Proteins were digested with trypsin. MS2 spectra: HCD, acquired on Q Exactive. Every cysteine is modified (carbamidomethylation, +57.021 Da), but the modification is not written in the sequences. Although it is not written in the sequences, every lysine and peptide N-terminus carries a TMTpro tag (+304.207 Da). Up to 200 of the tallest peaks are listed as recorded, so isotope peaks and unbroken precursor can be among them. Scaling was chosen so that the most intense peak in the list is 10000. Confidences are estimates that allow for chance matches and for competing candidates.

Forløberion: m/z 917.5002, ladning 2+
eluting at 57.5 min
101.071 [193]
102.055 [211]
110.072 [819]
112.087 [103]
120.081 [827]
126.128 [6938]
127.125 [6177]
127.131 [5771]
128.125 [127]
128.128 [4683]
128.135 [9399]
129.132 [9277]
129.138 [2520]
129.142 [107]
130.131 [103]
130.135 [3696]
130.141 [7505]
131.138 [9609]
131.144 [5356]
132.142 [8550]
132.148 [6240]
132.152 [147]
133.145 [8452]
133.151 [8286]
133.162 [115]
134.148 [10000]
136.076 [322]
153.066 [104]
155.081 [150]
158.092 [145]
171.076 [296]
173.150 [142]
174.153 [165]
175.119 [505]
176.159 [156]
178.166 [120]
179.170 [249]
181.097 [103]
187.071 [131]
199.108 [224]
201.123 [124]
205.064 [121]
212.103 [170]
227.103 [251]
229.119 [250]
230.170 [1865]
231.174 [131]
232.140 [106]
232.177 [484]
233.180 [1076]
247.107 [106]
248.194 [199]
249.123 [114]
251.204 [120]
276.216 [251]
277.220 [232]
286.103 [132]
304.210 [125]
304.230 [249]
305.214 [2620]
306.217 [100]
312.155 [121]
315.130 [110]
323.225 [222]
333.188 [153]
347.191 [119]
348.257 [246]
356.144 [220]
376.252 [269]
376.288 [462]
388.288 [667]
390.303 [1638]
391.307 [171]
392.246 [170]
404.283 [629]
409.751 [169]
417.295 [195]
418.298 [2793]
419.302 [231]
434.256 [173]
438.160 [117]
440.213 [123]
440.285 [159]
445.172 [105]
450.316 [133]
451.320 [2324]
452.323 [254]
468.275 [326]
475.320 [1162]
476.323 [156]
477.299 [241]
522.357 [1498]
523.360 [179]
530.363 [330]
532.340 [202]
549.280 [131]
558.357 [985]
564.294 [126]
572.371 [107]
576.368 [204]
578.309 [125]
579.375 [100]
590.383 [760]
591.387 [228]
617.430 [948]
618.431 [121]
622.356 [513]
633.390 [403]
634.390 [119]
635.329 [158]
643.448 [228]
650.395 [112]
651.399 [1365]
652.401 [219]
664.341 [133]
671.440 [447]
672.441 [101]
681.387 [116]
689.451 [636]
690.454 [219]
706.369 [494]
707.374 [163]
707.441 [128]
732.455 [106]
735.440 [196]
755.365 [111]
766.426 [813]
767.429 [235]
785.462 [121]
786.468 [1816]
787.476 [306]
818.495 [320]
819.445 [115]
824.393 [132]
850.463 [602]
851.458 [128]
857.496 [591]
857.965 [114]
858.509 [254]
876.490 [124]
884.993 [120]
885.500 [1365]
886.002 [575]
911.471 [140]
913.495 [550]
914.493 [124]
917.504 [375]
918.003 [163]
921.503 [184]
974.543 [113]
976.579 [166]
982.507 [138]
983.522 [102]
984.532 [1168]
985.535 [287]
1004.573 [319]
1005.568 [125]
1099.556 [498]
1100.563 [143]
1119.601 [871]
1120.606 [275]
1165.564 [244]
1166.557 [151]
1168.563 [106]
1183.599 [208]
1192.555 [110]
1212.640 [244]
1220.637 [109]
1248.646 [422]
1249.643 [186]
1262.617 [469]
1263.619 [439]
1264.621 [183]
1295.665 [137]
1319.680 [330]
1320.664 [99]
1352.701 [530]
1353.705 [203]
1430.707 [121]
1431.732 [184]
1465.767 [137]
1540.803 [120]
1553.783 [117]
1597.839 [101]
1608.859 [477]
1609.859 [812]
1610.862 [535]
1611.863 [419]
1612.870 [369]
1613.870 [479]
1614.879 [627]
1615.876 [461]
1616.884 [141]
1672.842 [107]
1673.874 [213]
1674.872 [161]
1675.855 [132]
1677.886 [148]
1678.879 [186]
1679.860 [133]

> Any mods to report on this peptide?
Yes, the peptide has oxidation on M3.

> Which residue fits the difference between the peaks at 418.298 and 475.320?
Difference 57.022, in line with glycine (G) (residue mass 57.021).

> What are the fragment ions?
451.320 -> y1 +K; 522.357 -> y2 +A; 651.399 -> y3 +E; 766.426 -> y4 +D; 913.495 -> y5 +F; 984.532 -> y6 +A; 1099.556 -> y7 +D; 1212.640 -> y8 +I; 418.298 -> b1 +L; 475.320 -> b2 +G; 622.356 -> b3 +M[Oxidation]; 735.440 -> b4 +I; 850.463 -> b5 +D; 921.503 -> b6 +A; 1183.599 -> b8 +FD; 633.390 -> y3-H2O; 1352.701 -> y10-CH4SO; 558.357 -> b3-CH4SO; 671.440 -> b4-CH4SO; 786.468 -> b5-CH4SO; 1004.573 -> b7-CH4SO; 1119.601 -> b8-CH4SO; 1248.646 -> b9-CH4SO; 1319.680 -> b10-CH4SO; 390.303 -> a1; 707.441 -> a4; 885.500 -> p-CH4SO++; 917.504 -> p++; 102.055 -> imm(E); 120.081 -> imm(F); 305.214 -> tag ion; 126.128 -> reporter ion; 127.125 -> reporter ion; 127.131 -> reporter ion; 128.125 -> reporter ion; 128.128 -> reporter ion; 128.135 -> reporter ion; 129.132 -> reporter ion; 129.138 -> reporter ion; 129.142 -> reporter ion; 130.131 -> reporter ion; 130.135 -> reporter ion; 130.141 -> reporter ion; 131.138 -> reporter ion; 131.144 -> reporter ion; 132.142 -> reporter ion; 132.148 -> reporter ion; 132.152 -> reporter ion; 133.145 -> reporter ion; 133.151 -> reporter ion; 134.148 -> reporter ion; 306.217 -> tag ion isotope; 391.307 -> a1 isotope; 419.302 -> b1 isotope; 452.323 -> y1 isotope; 476.323 -> b2 isotope; 523.360 -> y2 isotope; 634.390 -> y3-H2O isotope; 652.401 -> y3 isotope; 672.441 -> b4-CH4SO isotope; 767.429 -> y4 isotope; 787.476 -> b5-CH4SO isotope; 886.002 -> p-CH4SO++ isotope; 914.493 -> y5 isotope; 918.003 -> p++ isotope; 985.535 -> y6 isotope; 1005.568 -> b7-CH4SO isotope; 1100.563 -> y7 isotope; 1120.606 -> b8-CH4SO isotope; 1249.643 -> b9-CH4SO isotope; 1353.705 -> y10-CH4SO isotope

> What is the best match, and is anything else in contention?
LGM[Oxidation]IDAFDEAK
Confidence: 99%
Not ruled out: -